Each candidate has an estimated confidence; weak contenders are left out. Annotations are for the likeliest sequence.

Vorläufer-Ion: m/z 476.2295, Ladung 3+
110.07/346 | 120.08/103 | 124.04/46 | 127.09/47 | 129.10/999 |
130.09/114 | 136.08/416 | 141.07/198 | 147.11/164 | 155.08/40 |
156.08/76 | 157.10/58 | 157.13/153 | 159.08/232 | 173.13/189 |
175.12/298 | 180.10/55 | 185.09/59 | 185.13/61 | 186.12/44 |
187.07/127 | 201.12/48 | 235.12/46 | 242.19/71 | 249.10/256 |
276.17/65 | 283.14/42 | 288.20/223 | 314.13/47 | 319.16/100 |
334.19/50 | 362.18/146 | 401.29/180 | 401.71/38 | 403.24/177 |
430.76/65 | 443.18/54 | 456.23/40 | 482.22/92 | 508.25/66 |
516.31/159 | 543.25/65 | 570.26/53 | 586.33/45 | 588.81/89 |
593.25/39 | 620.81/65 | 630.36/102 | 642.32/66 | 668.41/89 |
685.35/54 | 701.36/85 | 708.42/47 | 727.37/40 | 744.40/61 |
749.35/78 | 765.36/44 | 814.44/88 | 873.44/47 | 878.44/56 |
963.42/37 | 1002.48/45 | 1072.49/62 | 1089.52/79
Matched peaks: 175.12 -> y1, 276.17 -> y2, 765.36 -> y6, 878.44 -> y7, 508.25 -> y8++, 620.81 -> y11++, 187.07 -> b2, 186.12 -> y3-H2O++, 586.33 -> y5-CH4SO, 701.36 -> y6-CH4SO, 814.44 -> y7-CH4SO, 588.81 -> y11-CH4SO++, 159.08 -> a2, 110.07 -> H immonium
Best candidate: GEGPAHLDM(+15.99)NITR
Conf.: 80%
Competing matches: another sequence or form (prob. 20%)

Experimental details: Digestion was done with trypsin. Acquired on Orbitrap Exploris 480 with HCD.